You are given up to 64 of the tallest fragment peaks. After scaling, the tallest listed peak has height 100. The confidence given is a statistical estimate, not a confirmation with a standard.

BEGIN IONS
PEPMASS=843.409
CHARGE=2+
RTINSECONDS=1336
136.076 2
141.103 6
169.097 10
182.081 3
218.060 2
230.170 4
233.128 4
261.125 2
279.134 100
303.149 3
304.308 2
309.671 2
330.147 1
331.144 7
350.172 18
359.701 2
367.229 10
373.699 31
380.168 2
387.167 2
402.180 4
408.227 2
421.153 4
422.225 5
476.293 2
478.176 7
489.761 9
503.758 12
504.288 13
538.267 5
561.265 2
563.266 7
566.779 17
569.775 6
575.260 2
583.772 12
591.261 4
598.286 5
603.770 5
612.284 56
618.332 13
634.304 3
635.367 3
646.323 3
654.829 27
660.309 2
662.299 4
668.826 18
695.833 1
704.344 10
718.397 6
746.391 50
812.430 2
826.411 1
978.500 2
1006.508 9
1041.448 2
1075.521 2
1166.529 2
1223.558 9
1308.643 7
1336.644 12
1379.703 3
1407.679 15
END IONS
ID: [TMT6plex]-HHNQPYC[Carbamidomethyl]GIAPY - 0.99
Formula: C73[13C]4H109N20[15N]O20S
Calculated monoisotopic mass: 1684.7983 Da
Intensity explained: 75%
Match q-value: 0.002
Precursor neutral mass: 1684.803 Da
Order not shown by the fragments: P5-Y6
Peak assignments: 136.076 [imm Y], 141.103 [int. AP-CO], 169.097 [int. AP], 182.081 [y1], 218.060 [int. C[Carbamidomethyl]G], 230.170 [tag ion], 261.125 [y2-H2O], 279.134 [y2], 331.144 [int. C[Carbamidomethyl]GI], 350.172 [y3], 367.229 [b1], 380.168 [int. HNQ], 402.180 [int. C[Carbamidomethyl]GIA], 421.153 [int. PYC[Carbamidomethyl]], 476.293 [a2], 478.176 [int. PYC[Carbamidomethyl]G], 503.758 [b6^2], 504.288 [b2], 575.260 [b7-NH3^2], 583.772 [b7^2], 591.261 [int. PYC[Carbamidomethyl]GI], 603.770 [b8-NH3^2], 612.284 [b8^2], 618.332 [b3], 660.309 [b9-NH3^2], 662.299 [int. PYC[Carbamidomethyl]GIA], 668.826 [b9^2], 695.833 [b10-NH3^2], 704.344 [b10^2], 718.397 [a4], 746.391 [b4], 826.411 [b5-NH3], 1006.508 [b6], 1166.529 [b7], 1223.558 [b8], 1308.643 [a9], 1336.644 [b9], 1407.679 [b10]

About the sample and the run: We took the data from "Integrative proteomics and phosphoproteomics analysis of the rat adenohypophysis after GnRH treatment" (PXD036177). Biological source: Rattus norvegicus. Proteins were proteolysed with trypsin. The fragmentation method was HCD, and the measurements were made on Q Exactive HF.